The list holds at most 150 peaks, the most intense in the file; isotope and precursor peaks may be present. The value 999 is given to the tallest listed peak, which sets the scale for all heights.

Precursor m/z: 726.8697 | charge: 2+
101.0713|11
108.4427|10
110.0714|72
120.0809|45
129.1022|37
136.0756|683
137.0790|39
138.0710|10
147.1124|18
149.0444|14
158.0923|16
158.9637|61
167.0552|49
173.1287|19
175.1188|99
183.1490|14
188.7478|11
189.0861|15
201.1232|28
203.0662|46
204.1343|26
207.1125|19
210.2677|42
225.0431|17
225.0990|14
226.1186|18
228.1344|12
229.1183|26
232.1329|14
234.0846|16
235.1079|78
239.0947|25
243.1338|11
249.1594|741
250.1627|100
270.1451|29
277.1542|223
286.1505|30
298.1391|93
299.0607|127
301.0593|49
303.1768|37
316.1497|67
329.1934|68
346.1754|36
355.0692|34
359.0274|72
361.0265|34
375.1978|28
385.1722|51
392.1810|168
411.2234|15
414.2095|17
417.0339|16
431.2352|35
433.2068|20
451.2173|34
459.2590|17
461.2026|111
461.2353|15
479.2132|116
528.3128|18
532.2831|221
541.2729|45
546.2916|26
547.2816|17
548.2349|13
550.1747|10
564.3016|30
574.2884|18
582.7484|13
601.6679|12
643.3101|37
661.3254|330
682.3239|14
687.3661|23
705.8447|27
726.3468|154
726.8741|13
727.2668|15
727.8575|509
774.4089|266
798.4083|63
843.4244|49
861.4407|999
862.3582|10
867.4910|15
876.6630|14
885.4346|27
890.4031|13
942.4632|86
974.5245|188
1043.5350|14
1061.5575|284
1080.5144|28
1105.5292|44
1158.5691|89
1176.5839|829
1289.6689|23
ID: YIDSLSIETQQR
Reliability: 0.99
Precursor error: -0.5 ppm
Matched intensity: 71%
Measured neutral mass: 1451.725 Da
Order not shown by the fragments: none
What each peak is:
y7: 861.4407
y10: 1176.5839
a2: 249.1594
imm. Y: 136.0756
y5: 661.3254
y9: 1061.5575
y6: 774.4089
b2: 277.1542
y4: 532.2831
y8: 974.5245
b3: 392.1810
b4: 479.2132
b4-H2O: 461.2026
a2 isotope: 250.1627
y1: 175.1188
int(IDS-H2O): 298.1391
y10-H2O: 1158.5691
int(IDS): 316.1497
y7-H2O: 843.4244
int(DS): 203.0662
imm. Y isotope: 137.0790
y2: 303.1768
y5-H2O: 643.3101
y3: 431.2352
a4: 451.2173
y2-NH3: 286.1505
int(SL): 201.1232
int(ID): 229.1183
y11: 1289.6689
int(SL-CO): 173.1287
b5-H2O: 574.2884
y3-NH3: 414.2095
y1-NH3: 158.0923
prec^2+: 726.8741
imm. Q: 101.0713
int(IE): 243.1338

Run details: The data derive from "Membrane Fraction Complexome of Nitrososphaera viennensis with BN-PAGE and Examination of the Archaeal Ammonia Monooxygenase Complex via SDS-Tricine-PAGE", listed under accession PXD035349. The sample under study is from Nitrososphaera viennensis EN76. The sample: strain: EN76; material: membrane fraction; medium: freshwater medium with ammonium chloride and pyruvate; setting: continuous bioreactor culture; extract: n-dodecyl-beta-D-maltoside solubilised membrane proteins, gel bands. Protein cleavage by trypsin. Acquisition instrument: Q Exactive HF. Processing: isotope clusters collapsed and converted to charge 1; other peaks left as measured.